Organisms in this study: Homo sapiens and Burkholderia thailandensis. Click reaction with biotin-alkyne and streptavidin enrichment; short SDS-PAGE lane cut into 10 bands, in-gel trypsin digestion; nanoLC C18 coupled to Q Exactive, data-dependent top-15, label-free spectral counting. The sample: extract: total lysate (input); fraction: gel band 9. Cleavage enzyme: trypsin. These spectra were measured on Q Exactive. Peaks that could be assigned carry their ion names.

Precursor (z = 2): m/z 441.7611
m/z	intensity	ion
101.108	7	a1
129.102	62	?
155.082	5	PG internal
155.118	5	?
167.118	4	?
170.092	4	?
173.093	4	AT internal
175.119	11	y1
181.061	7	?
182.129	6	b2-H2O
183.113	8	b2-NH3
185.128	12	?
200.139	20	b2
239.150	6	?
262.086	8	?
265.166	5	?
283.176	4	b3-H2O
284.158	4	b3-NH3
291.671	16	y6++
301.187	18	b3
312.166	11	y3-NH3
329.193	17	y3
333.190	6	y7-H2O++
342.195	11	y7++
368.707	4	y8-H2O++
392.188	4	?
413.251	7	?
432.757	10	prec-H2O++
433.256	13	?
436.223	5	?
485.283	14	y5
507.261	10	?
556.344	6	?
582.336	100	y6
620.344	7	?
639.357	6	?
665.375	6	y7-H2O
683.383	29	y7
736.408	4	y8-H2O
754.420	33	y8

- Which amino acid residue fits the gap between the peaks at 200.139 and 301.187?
  Measured gap 101.048 versus residue mass 101.048: a match to threonine (T).

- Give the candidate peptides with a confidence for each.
  KATPGVPGR [confident, 99%]

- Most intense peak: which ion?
  Identity of m/z 582.336: y6 - the last 6 residues (PGVPGR), charge 1+.

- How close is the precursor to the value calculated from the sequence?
  Error -0.7 ppm vs. calculated m/z 441.7614.

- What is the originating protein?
  ATP synthase subunit a (atpB, A0AAW9CV55, Burkholderia thailandensis), residues 43 to 51.